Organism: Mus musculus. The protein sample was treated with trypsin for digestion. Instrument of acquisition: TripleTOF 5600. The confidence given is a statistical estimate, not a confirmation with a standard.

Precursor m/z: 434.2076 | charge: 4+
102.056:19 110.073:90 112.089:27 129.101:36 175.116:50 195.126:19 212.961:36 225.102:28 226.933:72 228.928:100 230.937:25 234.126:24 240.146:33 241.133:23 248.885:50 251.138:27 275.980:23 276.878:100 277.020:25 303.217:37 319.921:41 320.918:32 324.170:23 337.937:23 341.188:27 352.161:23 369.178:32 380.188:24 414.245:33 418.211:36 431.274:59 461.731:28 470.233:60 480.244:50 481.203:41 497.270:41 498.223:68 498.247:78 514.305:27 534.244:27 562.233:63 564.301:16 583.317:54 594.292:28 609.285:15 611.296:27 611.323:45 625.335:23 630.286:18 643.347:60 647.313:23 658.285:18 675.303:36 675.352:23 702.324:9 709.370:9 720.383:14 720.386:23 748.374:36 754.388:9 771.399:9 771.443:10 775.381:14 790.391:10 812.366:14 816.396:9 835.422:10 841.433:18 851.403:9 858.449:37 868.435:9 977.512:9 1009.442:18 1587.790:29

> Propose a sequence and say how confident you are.
#1 RM(ox)EELHSQEM(ox)QKR (99%)

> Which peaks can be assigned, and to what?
[(102.06, "Imm-E"), (110.07, "Imm-H"), (112.09, "Imm-R-NH3"), (175.12, "y1"), (240.15, "b2-CH4SO"), (303.22, "y2"), (414.25, "y3-NH3"), (418.21, "y6++"), (431.27, "y3"), (461.73, "y7++"), (562.23, "b4"), (611.32, "b5-CH4SO"), (658.29, "b5-NH3"), (675.30, "b5"), (748.37, "b6-CH4SO"), (812.37, "b6"), (835.42, "y6"), (858.45, "y7-CH4SO"), (1009.44, "b8-H2O")]

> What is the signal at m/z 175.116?
m/z 175.116 corresponds to y1, i.e. the last residue (R), charge 1+.

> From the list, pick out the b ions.
b4, b5 and b6.